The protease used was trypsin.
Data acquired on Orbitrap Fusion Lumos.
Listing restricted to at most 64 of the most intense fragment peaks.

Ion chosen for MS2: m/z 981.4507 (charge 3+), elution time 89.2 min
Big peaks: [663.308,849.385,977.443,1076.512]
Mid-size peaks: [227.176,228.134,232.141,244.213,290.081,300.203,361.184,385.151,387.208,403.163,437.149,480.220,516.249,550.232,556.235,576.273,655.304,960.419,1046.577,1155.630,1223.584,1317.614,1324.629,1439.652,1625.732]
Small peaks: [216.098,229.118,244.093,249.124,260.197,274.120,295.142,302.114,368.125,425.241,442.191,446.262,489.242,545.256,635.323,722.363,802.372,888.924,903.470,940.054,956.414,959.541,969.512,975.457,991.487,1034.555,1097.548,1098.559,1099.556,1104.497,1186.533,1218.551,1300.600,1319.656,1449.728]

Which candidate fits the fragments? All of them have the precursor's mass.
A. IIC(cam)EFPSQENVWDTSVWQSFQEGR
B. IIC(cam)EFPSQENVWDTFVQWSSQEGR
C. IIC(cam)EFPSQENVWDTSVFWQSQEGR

Answer: B

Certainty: firm, 99%
Interpreted peaks: y2 +GR (232.141), y3 +E (361.184), y4 +Q (489.242), y5 +S (576.273), y7 +WS (849.385), y8 +Q (977.443), y9 +V (1076.512), y10 +F (1223.584), y11 +T (1324.629), y12 +D (1439.652), y13 +W (1625.732), b2 +II (227.176), b3 +C(cam) (387.208), b4 +E (516.249), b8 (975.457), b9 +E (1104.497), b10 +N (1218.551), b11 +V (1317.614), y8-NH3 (960.419), y8-H2O++ (480.220), int SQ (216.098), int VQ (228.134), int EN (244.093), int TF (249.124), int IC(cam) (274.120), int C(cam)E (290.081), int WD (302.114), int IC(cam)E-H2O (385.151), int IC(cam)E (403.163), int C(cam)EF (437.149), int PSQE (442.191), int IC(cam)EF (550.232), int PSQEN (556.235), int PSQENV (655.304)